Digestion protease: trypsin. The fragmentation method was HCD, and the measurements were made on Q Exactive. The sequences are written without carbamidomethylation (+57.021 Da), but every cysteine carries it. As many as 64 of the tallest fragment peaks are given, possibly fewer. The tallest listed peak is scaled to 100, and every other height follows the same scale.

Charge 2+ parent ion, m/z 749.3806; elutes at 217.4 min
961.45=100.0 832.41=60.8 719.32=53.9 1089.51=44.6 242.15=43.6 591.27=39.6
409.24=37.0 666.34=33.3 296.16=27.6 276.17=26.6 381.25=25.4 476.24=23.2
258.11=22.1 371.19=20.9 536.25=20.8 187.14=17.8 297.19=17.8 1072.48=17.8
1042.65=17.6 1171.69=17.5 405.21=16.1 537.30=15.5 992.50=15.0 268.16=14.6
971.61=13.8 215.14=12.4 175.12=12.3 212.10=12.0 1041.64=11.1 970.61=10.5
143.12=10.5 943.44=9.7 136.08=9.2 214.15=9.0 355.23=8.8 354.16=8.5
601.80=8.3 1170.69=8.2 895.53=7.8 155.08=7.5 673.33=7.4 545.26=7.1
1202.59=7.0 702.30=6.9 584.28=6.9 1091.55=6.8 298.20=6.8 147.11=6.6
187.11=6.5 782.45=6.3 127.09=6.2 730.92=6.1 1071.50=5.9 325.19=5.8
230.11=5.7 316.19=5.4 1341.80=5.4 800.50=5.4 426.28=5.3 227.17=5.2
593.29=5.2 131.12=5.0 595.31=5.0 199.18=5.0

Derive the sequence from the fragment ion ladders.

The precursor's neutral mass is 1496.747 Da, given m/z 749.3806 and charge 2+.

y ions read from the C-terminal end; the starting point is water plus a proton (19.018):
y1 175.12: +156.10 = R
y2 276.17: +101.05 = T
y3 405.21: +129.04 = E
y4 476.24: +71.03 = A
y5 591.27: +115.03 = D
y6 719.32: +128.05 = Q
y7 832.41: +113.09 = L/I
y8 961.45: +129.04 = E
y9 1089.51: +128.06 = Q
y10 1202.59: +113.08 = L/I
What is left from the last y ion to MH+: 295.16 = an unassigned stretch

b ladder as read from the N-terminus, with a proton (1.007) as the base:
b? 296.16: +295.15 = an unassigned stretch
b? 409.24: +113.08 = L/I
b? 537.30: +128.06 = Q
b? 666.34: +129.04 = E

Sequence with mass gaps: (295.15 Da)LQELQDAETR. Mass does not tell L from I, so L stands for either.

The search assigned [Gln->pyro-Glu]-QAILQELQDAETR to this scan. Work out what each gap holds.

295.15 Da is [Gln->pyro-Glu]-QAI, whose residues add up to 295.153.
The peptide's calculated mass is 1496.747 Da.

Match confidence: confident, 99%
Labelled peaks: 155.08 = a2 | 175.12 = y1 | 199.18 = int(IL-CO) | 214.15 = int(LQ-CO) | 227.17 = int(IL) | 230.11 = int(QE-CO) | 242.15 = int(LQ) | 258.11 = int(QE) | 268.16 = a3 | 276.17 = y2 | 296.16 = b3 | 355.23 = int(ILQ) | 371.19 = int(LQE) | 381.25 = a4 | 405.21 = y3 | 409.24 = b4 | 476.24 = y4 | 536.25 = y9-H2O++ | 537.30 = b5 | 545.26 = y9++ | 591.27 = y5 | 593.29 = y10-NH3++ | 601.80 = y10++ | 666.34 = b6 | 702.30 = y6-NH3 | 719.32 = y6 | 832.41 = y7 | 943.44 = y8-H2O | 961.45 = y8 | 1071.50 = y9-H2O | 1072.48 = y9-NH3 | 1089.51 = y9 | 1202.59 = y10